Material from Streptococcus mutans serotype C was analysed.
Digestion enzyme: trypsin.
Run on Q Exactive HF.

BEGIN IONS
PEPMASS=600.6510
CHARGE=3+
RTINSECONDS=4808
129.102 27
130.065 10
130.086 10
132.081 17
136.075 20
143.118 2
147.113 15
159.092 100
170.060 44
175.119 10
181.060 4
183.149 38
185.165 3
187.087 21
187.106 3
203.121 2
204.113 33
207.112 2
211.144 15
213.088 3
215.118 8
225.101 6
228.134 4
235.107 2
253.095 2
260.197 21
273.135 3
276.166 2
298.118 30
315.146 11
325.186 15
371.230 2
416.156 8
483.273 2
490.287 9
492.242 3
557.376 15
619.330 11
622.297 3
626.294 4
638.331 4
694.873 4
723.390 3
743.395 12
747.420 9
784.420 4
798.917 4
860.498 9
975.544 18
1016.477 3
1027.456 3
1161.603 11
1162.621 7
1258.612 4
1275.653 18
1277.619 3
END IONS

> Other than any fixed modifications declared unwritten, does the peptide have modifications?
Modifications to report: none.

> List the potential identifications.
WQPINWDLKETELK
Confidence in the match: 0.99
Alternatives: none close

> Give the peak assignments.
159.092 imm(W), 183.149 internal PI-CO, 298.118 b2-NH3, 129.102 y1-H2O, 260.197 y2, 1275.653 y10, 975.544 y8, 325.186 internal PIN, 147.113 y1, 211.144 internal PI, 743.395 y12^2+, 1161.603 y9, 619.330 y5, 315.146 b2, 130.086 y1-NH3, 860.498 y7, 490.287 y4, 747.420 y6, 416.156 internal NWD, 638.331 y10^2+, 626.294 internal PINWD, 694.873 y11^2+, 1258.612 y10-NH3, 798.917 y13-NH3^2+, 228.134 internal IN, 622.297 b5-NH3, 371.230 y3-H2O

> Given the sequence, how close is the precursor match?
The error is +3.2 ppm relative to the theoretical m/z of 600.6491.

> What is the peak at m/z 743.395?
Identity of m/z 743.395: y12^2+ - the last 12 residues (PINWDLKETELK), charge 2+.

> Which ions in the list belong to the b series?
b2.